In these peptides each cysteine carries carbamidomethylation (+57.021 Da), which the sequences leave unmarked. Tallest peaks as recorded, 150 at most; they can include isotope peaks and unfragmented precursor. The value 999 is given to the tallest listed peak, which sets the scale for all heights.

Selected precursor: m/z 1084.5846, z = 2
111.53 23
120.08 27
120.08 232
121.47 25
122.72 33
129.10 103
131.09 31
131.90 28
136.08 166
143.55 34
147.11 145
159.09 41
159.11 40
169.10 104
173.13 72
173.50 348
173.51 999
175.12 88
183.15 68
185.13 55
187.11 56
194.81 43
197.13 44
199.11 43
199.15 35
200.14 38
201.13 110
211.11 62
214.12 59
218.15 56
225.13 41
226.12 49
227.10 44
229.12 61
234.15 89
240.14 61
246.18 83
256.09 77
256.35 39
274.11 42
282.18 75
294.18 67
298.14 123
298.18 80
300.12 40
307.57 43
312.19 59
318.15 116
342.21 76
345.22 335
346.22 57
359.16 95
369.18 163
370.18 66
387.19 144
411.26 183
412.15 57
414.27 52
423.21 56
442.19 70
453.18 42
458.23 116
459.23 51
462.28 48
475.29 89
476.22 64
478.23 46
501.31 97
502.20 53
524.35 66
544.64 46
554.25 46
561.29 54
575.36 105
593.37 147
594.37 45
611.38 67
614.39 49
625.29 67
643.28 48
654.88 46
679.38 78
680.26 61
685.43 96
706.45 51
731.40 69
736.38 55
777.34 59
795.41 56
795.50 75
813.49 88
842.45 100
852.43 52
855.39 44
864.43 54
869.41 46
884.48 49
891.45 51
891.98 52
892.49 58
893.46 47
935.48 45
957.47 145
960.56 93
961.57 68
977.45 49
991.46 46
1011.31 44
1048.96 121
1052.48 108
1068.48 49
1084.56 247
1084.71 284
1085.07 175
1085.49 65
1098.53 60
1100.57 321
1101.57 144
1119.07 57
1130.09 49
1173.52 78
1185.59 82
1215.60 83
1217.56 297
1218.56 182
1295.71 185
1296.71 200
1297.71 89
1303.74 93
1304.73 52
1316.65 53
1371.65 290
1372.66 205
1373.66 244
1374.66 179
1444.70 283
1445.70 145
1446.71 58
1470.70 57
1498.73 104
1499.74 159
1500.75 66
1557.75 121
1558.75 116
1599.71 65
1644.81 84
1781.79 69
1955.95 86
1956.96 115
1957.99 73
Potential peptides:
1. LPTVLSIAGTDPSGGAGIEADVK (confidence 99%)
Modifications: none
Chemical formula: C94H158N24O34
Monoisotopic mass: 2167.1372 Da
Precursor error: +8.0 ppm
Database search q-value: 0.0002
Taxon: Saccharomyces cerevisiae
Peaks accounted for: 129.10: y1-18; 147.11: y1; 183.15: a2; 246.18: y2; 256.09: internal GTD-18; 274.11: internal GTD; 294.18: b3-18; 298.18: internal PTV; 300.12: internal DPS; 312.19: b3; 411.26: b4; 524.35: b5; 561.29: y5; 593.37: b6-18; 594.37: b6-18+i; 611.38: b6; 706.45: b7-18; 731.40: y7; 795.50: b8; 1100.57: y12; 1101.57: y12+i; 1215.60: y13; 1316.65: y14; 1373.66: y15; 1374.66: y15+i; 1444.70: y16; 1445.70: y16+i; 1446.71: y16+2i; 1644.81: y18

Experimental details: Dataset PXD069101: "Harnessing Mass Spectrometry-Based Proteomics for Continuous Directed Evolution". Sampled organism(s): Saccharomyces cerevisiae. The proteins were cleaved with trypsin. Peptide fragmentation: HCD.